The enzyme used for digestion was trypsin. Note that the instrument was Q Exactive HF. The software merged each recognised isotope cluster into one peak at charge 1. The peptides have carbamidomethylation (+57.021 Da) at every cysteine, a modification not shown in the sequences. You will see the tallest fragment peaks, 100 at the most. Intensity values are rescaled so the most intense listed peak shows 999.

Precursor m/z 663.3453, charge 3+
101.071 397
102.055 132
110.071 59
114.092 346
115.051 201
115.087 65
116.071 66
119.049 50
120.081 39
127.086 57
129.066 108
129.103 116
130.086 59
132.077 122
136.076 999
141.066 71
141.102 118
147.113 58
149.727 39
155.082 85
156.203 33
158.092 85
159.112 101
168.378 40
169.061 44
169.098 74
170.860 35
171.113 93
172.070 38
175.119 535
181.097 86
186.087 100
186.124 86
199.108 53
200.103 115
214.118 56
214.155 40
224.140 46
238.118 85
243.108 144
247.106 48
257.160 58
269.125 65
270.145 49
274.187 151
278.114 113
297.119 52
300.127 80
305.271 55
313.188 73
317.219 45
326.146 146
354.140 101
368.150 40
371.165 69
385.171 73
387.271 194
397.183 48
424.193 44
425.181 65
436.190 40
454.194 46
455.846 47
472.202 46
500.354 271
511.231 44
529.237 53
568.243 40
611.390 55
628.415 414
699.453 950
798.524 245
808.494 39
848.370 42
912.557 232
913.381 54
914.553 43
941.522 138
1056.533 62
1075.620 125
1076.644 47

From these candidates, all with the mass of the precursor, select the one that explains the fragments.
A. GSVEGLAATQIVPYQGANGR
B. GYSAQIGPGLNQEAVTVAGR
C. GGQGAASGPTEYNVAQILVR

GGQGAASGPTEYNVAQILVR, option C. Matched fragment ions of the b and y series: 1 for A, 1 for B and 14 for C.

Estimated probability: 0.99
Fragment assignments: {"101.07": "immonium Q", "102.06": "immonium E", "115.05": "b(2)", "127.09": "GP-CO internal", "129.07": "GA internal", "136.08": "immonium Y", "155.08": "GP internal", "158.09": "y(1)-NH3", "171.11": "VA internal", "175.12": "y(1)", "181.10": "PT-H2O internal", "186.09": "GQ internal", "186.12": "NV-CO internal", "199.11": "PT internal", "200.10": "AQ internal", "214.12": "NV internal", "243.11": "b(3)", "257.16": "y(2)-NH3", "274.19": "y(2)", "278.11": "YN internal", "300.13": "b(4)", "313.19": "AQI internal", "354.14": "b(5)-NH3", "371.17": "b(5)", "385.17": "GPTE internal", "387.27": "y(3)", "424.19": "b(6)-H2O", "425.18": "b(6)-NH3", "500.35": "y(4)", "511.23": "b(7)-H2O", "529.24": "b(7)", "568.24": "b(8)-H2O", "611.39": "y(5)-NH3", "628.42": "y(5)", "699.45": "y(6)", "798.52": "y(7)", "912.56": "y(8)", "1075.62": "y(9)"}